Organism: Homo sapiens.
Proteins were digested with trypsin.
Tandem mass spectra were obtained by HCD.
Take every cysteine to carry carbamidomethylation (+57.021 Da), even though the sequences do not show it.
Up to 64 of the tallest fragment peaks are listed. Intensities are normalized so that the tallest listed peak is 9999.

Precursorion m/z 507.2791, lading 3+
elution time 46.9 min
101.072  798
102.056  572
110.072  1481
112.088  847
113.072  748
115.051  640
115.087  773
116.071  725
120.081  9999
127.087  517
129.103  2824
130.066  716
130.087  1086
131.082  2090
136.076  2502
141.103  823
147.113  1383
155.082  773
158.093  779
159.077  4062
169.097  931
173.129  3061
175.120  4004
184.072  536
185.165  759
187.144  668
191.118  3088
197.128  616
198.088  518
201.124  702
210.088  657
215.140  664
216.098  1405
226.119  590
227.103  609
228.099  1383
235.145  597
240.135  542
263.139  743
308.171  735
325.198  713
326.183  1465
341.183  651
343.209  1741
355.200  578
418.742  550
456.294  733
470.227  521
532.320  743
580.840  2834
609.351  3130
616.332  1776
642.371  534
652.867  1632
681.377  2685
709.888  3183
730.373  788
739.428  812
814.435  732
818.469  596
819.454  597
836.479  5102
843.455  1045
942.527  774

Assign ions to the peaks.
175.120: y1
343.209: y3
456.294: y4
642.371: y5
739.428: y6
836.479: y7
418.742: y7++
580.840: y10++
609.351: y11++
652.867: y12++
681.377: y13++
709.888: y14++
159.077: b2
216.098: b3
158.093: y1-NH3
325.198: y3-H2O
326.183: y3-NH3
819.454: y7-NH3
198.088: b3-H2O
131.082: a2
115.051: internal GG
127.087: internal GP-CO
141.103: internal PA-CO
155.082: internal GP
169.097: internal PA
226.119: internal GPA
112.088: R-NH3 immonium

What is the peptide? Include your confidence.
{"TGGSGPARPPWLPAR": "secure"}

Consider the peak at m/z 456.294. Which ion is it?
m/z 456.294 = y4; the last 4 residues (LPAR), charge 1+.

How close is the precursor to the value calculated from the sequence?
We calculate m/z 507.2758, so the error is +6.5 ppm.

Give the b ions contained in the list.
b2 and b3.

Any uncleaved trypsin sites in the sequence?
No missed sites.